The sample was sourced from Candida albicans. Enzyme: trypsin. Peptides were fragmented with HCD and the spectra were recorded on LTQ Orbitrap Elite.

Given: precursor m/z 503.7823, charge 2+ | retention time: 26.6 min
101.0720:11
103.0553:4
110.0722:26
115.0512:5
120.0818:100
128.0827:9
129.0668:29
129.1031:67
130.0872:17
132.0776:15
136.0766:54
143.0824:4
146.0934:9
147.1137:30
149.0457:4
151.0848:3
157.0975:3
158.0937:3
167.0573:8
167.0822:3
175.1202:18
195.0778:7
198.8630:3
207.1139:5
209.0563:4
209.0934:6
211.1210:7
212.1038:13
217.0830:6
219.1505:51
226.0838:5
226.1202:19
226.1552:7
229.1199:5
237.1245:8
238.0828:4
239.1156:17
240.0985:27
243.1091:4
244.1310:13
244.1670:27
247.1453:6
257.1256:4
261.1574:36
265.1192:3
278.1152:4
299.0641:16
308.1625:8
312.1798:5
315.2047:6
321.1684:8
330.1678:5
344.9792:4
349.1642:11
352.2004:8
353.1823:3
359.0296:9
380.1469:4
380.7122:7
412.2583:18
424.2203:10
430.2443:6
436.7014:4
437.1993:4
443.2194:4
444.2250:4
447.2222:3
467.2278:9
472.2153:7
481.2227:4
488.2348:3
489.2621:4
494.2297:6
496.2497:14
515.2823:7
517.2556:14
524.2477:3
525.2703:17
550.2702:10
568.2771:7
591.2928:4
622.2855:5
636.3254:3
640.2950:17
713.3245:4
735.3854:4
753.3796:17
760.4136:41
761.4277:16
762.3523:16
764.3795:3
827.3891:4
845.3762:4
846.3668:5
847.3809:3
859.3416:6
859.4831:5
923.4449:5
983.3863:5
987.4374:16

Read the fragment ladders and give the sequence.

Precursor (2+) at m/z 503.7823: neutral mass 1005.550 Da.

y series, read from the C-terminus, beginning at water plus a proton (19.018):
y1 147.1137: +128.0959 = K
y2 244.1670: +97.0533 = P
y3 315.2047: +71.0377 = A
y4 412.2583: +97.0536 = P
y(n) 760.4136: +348.1553 = a stretch of undetermined residues
y(n) 859.4831: +99.0695 = V
MH+ minus the last y ion: 147.07 = F

That gives FV[348.1553 Da]PAPK; these steps do not settle the rest.

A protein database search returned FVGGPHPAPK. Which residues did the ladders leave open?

The gap of 348.1553 is GGPH, calculated 348.155.
Peptide mass: 1005.540 Da (calculated).

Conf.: very high, 99%
Explained peaks:
* 147.11 = y1+
* 244.17 = y2+
* 315.20 = y3+
* 412.26 = y4+
* 352.20 = y7++
* 760.41 = y8+
* 380.71 = y8++
* 859.48 = y9+
* 430.24 = y9++
* 247.15 = b2+
* 129.10 = y1-H2O+
* 130.09 = y1-NH3+
* 226.16 = y2-H2O+
* 219.15 = a2+
* 212.10 = int(GGP)
* 349.16 = int(GGPH)
* 110.07 = imm(H)
* 120.08 = imm(F)